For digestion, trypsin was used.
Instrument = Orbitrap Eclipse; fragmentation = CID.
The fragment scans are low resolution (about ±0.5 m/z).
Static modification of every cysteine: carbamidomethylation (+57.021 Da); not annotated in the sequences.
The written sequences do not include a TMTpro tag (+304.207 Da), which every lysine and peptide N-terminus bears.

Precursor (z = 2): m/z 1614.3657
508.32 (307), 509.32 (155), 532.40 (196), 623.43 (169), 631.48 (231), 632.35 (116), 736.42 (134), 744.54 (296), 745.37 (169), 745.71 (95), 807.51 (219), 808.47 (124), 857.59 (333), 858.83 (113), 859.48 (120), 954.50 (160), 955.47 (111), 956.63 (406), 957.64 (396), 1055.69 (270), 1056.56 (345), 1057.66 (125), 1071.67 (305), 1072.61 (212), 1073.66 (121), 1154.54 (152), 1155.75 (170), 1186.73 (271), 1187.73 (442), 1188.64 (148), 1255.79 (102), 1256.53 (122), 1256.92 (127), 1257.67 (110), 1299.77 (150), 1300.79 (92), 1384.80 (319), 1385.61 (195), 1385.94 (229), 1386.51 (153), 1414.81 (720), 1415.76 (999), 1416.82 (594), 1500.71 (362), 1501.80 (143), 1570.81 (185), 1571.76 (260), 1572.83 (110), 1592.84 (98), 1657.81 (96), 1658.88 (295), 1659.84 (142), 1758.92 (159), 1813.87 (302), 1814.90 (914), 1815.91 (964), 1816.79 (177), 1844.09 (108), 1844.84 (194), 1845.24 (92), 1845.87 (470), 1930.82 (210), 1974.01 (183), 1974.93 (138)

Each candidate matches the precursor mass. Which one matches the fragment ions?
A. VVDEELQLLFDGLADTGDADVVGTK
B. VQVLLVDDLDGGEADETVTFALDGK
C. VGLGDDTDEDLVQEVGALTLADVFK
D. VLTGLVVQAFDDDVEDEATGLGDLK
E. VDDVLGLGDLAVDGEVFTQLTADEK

B, sequence VQVLLVDDLDGGEADETVTFALDGK.

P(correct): 0.99
Peak annotations: 508.32 y2, 623.43 y3, 736.42 y4, 807.51 y5, 954.50 y6, 1055.69 y7, 1154.54 y8, 1255.79 y9, 1384.80 y10, 1570.81 y12, 1813.87 y15, 532.40 b2, 631.48 b3, 744.54 b4, 857.59 b5, 956.63 b6, 1071.67 b7, 1186.73 b8, 1299.77 b9, 1414.81 b10, 1657.81 b13, 1844.09 b15, 632.35 b3 isotope, 745.37 b4 isotope, 808.47 y5 isotope, 955.47 y6 isotope, 1072.61 b7 isotope, 1300.79 b9 isotope, 1385.61 y10 isotope